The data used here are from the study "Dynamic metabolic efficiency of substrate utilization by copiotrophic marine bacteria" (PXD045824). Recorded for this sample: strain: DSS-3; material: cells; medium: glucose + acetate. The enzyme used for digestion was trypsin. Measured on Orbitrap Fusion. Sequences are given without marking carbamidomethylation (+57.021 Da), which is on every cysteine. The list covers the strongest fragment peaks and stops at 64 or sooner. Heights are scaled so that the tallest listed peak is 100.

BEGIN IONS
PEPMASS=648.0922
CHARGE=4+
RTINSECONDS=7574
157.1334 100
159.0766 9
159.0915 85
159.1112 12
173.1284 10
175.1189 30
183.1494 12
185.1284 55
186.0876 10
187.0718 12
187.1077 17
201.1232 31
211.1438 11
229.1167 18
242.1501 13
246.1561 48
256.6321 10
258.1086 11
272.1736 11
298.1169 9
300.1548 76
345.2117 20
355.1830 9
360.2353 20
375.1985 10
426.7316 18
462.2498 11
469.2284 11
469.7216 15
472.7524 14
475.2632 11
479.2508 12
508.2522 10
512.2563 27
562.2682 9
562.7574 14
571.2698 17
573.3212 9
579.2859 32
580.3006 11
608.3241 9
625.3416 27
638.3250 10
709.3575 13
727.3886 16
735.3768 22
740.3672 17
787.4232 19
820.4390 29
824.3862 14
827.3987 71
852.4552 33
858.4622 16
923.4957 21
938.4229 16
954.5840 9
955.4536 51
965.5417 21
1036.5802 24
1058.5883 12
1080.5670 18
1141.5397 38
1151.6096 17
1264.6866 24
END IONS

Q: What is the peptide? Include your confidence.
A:
  ALDLPDRLALADALWQSDIHEAR [high]

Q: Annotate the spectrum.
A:
- 157.13: a2
- 159.08: int. AD-28
- 159.09: immonium W
- 175.12: y1
- 183.15: int. LP-28
- 185.13: b2
- 187.07: int. AD
- 201.12: int. LD-28
- 211.14: int. LP
- 229.12: int. LD
- 246.16: y2
- 256.63: y4(2+)
- 258.11: int. ADA
- 300.15: b3
- 375.20: y3
- 469.23: y8-18(2+)
- 469.72: y8-17(2+)
- 512.26: y4
- 562.27: y9-18(2+)
- 562.76: y9-17(2+)
- 571.27: y9(2+)
- 625.34: y5
- 740.37: y6
- 827.40: y7
- 938.42: y8-17
- 955.45: y8
- 965.54: b9
- 1141.54: y9
- 1264.69: b12
Probably co-isolated: IGHGQVIDHMFLDGLEDAYDKGR, 4+, precursor 647.32. Ions: y3 360.24, y4 475.26, y5 638.33, y6 709.36, y7 824.39